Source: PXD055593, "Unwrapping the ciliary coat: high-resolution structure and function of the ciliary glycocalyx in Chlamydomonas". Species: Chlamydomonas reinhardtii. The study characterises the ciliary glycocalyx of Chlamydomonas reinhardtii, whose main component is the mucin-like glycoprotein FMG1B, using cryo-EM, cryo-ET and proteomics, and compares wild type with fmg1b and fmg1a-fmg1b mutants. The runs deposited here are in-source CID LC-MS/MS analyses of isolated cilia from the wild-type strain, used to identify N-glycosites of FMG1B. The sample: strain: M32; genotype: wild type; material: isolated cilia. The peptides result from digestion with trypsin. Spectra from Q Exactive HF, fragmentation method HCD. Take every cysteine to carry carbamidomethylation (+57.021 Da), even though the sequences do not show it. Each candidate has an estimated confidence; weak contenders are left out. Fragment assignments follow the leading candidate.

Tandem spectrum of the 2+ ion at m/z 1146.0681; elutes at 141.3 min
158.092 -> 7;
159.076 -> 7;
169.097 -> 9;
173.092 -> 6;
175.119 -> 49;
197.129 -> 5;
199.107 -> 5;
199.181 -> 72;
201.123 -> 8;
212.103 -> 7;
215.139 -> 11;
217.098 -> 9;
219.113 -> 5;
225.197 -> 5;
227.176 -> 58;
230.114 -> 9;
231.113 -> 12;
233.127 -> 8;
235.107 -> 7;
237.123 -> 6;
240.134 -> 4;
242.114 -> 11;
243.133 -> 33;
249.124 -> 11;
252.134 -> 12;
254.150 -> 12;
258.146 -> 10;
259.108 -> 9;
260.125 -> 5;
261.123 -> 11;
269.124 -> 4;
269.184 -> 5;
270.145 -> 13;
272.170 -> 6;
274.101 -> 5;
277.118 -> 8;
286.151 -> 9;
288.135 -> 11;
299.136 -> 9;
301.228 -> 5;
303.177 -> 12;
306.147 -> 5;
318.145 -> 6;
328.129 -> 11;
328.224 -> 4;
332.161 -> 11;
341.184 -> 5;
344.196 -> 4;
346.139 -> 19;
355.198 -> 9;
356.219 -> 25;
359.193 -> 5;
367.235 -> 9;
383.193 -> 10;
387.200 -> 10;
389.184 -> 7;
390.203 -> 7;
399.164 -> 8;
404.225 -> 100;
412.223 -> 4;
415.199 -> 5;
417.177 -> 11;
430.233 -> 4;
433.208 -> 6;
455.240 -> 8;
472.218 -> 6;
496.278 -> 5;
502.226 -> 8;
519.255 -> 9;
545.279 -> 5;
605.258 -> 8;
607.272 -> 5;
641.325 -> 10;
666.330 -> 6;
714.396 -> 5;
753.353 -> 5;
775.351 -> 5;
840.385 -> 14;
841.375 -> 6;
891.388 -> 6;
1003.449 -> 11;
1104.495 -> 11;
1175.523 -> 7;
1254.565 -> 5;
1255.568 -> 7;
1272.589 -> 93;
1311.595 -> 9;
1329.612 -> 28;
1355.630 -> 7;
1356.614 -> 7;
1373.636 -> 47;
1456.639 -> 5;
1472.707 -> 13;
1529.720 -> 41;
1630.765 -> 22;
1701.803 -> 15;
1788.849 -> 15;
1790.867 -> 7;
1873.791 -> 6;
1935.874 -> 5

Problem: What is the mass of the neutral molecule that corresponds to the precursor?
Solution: With 1.00728 as the proton mass, (m/z − 1.00728) × 2 = 2290.122 Da.

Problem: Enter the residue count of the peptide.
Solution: 21 residues long.

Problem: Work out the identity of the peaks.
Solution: {"y3": 404.23, "y11": 1272.59, "a2": 199.18, "b2": 227.18, "y1": 175.12, "y12": 1373.64, "y14": 1529.72, "int. LE": 243.13, "b3": 356.22, "y15": 1630.77, "y16": 1701.80, "y17": 1788.85, "y7": 840.39, "y13": 1472.71, "int. TPA": 270.15, "y2": 303.18, "int. TPA-H2O": 252.13, "int. LE-CO": 215.14, "int. EF-CO": 249.12, "y9": 1104.50, "y8": 1003.45, "int. SAT-H2O": 242.11, "int. FSA-H2O": 288.14, "int. TGV": 258.15, "y3-NH3": 387.20, "int. GVTP": 355.20, "y4": 519.26, "y2-NH3": 286.15, "int. FS-H2O": 217.10, "int. PA": 169.10, "int. EF-H2O": 259.11, "int. TQ": 230.11, "int. EF": 277.12, "int. VT": 201.12, "y4-NH3": 502.23, "y12-H2O": 1355.63, "int. FS": 235.11, "int. SA": 159.08, "y12-NH3": 1356.61, "int. TQ-H2O": 212.10, "int. LEF": 390.20, "y10": 1175.52, "y1-NH3": 158.09, "y11-NH3": 1255.57, "y5": 666.33, "int. AT": 173.09, "int. PATY": 433.21, "int. SAT": 260.13, "int. FSA": 306.15, "y6": 753.35, "int. PATYSS": 607.27, "y11-H2O": 1254.57, "int. TP": 199.11, "int. TGVT": 359.19, "a3": 328.22, "int. TGV-H2O": 240.13}

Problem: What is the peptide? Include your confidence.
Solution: LLEFSATGVTPATYSSFDTQR
ID confidence: confident
Competing matches: none in contention